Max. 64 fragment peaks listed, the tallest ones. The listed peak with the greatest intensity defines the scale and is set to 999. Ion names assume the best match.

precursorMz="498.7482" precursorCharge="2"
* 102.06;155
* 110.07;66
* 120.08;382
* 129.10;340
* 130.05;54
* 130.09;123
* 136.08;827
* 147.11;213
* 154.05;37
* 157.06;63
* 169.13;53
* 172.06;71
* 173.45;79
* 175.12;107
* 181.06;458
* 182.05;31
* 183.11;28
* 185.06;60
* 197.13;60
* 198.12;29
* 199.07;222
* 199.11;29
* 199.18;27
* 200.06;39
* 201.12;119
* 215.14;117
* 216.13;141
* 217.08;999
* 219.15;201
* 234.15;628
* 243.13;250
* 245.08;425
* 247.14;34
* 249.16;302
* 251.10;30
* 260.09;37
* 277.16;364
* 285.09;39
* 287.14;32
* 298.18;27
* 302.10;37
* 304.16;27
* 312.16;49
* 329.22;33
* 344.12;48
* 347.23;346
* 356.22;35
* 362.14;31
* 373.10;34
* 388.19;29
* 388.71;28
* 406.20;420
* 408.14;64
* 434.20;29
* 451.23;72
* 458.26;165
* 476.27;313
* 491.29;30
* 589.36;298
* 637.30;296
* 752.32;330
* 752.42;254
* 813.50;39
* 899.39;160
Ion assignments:
147.11,y1 +K
234.15,y2 +S
347.23,y3 +I
476.27,y4 +E
589.36,y5 +L
752.42,y6 +Y
245.08,b2 +DE
408.14,b3 +Y
129.10,y1-H2O
130.09,y1-NH3
216.13,y2-H2O
329.22,y3-H2O
458.26,y4-H2O
217.08,a2
183.11,IS-H2O internal
201.12,IS internal
215.14,LE-CO internal
243.13,LE internal
249.16,YL-CO internal
277.16,YL internal
356.22,LEI internal
388.19,EYL-H2O internal
406.20,EYL internal
102.06,imm. E
136.08,imm. Y
Putative peptide: DEYLEISK [very high, 99%]
Modifications: none
Elemental formula: C44H69N9O17
Calculated mass: 995.4811 Da
Backbone bonds with an ion: 6 of 7
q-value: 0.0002
Protein match: Putative dipeptidase (pepD2, D5RFX7)
Position in protein: 428-435
Observed mass: 995.482 Da
Order not shown by the fragments: D1-E2

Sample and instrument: The sample was taken from Fusobacterium nucleatum subsp. nucleatum ATCC 23726. The peptides result from digestion with trypsin. The instrument was Orbitrap Fusion, and the fragmentation method was HCD.